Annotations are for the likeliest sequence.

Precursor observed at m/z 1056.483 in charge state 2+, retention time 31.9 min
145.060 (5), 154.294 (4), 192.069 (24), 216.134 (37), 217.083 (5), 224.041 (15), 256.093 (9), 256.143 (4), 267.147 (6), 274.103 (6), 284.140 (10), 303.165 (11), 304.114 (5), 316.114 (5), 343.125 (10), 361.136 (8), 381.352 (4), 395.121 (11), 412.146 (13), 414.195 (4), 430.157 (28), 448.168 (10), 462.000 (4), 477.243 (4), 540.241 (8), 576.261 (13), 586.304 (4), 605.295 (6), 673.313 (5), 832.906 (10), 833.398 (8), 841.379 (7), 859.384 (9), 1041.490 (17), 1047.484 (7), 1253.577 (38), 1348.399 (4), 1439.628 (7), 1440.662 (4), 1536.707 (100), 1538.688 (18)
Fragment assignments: b2+ at 145.060, internal SK at 216.134, internal SE at 217.083, b3-H2O+ at 256.093, internal PW-CO at 256.143, b3+ at 274.103, internal PW at 284.140, internal SSK at 303.165, internal SES at 304.114, b4-H2O+ at 343.125, b4+ at 361.136, b5-H2O+ at 430.157, b5+ at 448.168, y5+ at 477.243, b6+ at 576.261, y7+ at 605.295, b7+ at 673.313, y16++ at 832.906, b8-H2O+ at 841.379, b8+ at 859.384, y11+ at 1041.490, prec-H2O++ at 1047.484, y13+ at 1253.577, y14+ at 1439.628, y15+ at 1536.707
Assignment: GSESSKPWPDATTYGAGSASR
Chance of being right: 0.99
Elemental formula: C89H134N26O34
Theoretical neutral mass: 2110.9556 Da
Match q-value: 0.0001
Protein's organism: Mus musculus
Precursor neutral mass: 2110.951 Da

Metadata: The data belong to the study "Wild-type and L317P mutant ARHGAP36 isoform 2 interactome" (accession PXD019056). In terms of species, the sample is from Mus musculus. Conditions of this sample: strain: NIH-3T3; material: fibroblast cells; treatment: retroviral transduction of ARHGAP36-LAP; time: 24 hours after transduction; medium: DMEM with 10% calf serum; extract: LAP tandem affinity purification (anti-GFP and S-protein beads), on-bead digest. Enzyme: trypsin.